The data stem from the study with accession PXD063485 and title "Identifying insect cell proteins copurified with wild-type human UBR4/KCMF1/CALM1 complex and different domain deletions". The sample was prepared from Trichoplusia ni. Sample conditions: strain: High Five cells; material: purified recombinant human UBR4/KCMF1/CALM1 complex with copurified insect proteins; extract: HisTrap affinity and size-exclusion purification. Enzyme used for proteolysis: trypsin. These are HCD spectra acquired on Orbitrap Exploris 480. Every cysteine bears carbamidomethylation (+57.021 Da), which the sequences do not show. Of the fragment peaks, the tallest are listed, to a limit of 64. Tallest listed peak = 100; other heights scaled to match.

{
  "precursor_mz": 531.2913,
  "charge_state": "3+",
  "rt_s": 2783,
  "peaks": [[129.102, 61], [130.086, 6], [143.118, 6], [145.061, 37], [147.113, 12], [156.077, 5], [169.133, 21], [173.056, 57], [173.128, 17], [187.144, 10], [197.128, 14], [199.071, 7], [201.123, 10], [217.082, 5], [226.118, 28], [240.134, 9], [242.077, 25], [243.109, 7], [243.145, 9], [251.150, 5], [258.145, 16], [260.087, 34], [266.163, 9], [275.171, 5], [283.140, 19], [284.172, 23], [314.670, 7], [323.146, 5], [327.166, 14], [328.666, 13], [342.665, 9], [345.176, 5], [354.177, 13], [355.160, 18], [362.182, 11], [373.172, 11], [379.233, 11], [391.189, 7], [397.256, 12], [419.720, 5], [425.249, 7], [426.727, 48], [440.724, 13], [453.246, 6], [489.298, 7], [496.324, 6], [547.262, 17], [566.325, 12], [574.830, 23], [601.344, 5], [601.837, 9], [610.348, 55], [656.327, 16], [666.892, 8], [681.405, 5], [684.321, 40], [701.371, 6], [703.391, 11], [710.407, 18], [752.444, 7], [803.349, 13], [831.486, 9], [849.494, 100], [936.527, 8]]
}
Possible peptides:
  [Carbamyl]-ESLAGNKPANAVLHK	fairly confident, 90%
Mods: carbamylation on the N-terminus | Chemical formula: C68H114N22O22 | Monoisotopic mass: 1590.8478 Da | Bond coverage: 12 of 14 | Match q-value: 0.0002 | From protein: Chromodomain-helicase-DNA-binding protein Mi-2 homolog isoform X1 (LOC113504594, A0A7E5WPT3) | Taxon: Trichoplusia ni | Measured neutral mass: 1590.852 Da | Order not fixed by the main ion series: G5-N6, N10-A11
Annotated peaks:
* 129.102 = y1-H2O
* 130.086 = y1-NH3
* 145.061 = a1
* 147.113 = y1
* 173.056 = b1
* 173.128 = internal SL-CO
* 201.123 = internal SL
* 242.077 = b2-H2O
* 243.109 = internal AGN
* 243.145 = internal NK
* 251.150 = internal LH
* 260.087 = b2
* 266.163 = y2-H2O
* 283.140 = internal PAN
* 284.172 = y2
* 345.176 = a3
* 354.177 = internal PANA
* 355.160 = b3-H2O
* 373.172 = b3
* 397.256 = y3
* 425.249 = y8++
* 453.246 = internal PANAV
* 489.298 = y9++
* 496.324 = y4
* 574.830 = y11++
* 601.837 = y12-NH3++
* 610.348 = y12++
* 666.892 = y13++
* 681.405 = y6
* 710.407 = y14++
* 752.444 = y7
* 849.494 = y8